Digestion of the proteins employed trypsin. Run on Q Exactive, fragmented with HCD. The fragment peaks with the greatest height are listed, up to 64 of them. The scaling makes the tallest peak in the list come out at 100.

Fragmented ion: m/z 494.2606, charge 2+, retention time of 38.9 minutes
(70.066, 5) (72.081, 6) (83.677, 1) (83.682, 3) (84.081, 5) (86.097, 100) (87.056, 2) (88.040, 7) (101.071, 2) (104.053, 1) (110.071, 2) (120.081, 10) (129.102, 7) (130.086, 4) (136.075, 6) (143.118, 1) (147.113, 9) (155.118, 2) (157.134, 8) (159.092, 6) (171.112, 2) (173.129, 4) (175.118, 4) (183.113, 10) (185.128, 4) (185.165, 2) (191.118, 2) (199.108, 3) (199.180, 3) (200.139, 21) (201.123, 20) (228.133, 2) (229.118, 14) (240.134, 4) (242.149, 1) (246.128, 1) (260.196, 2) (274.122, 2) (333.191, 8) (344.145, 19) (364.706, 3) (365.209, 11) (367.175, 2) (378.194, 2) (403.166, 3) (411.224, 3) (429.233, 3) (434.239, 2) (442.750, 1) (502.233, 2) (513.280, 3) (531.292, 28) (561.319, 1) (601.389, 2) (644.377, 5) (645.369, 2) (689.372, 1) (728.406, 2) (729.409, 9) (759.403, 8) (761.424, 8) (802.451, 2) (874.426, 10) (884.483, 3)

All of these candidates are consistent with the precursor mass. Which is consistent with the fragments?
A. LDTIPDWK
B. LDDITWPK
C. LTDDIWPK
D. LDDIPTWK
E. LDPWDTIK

LDDIPTWK, labeled D.

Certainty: 99%
Assigned peaks:
147.113,y1
333.191,y2
434.239,y3
531.292,y4
644.377,y5
759.403,y6
874.426,y7
229.118,b2
344.145,b3
129.102,y1-H2O
130.086,y1-NH3
513.280,y4-H2O
201.123,a2
171.112,internal PT-CO
199.108,internal PT
70.066,P immonium
84.081,K-NH3 immonium
86.097,L/I immonium
88.040,D immonium
159.092,W immonium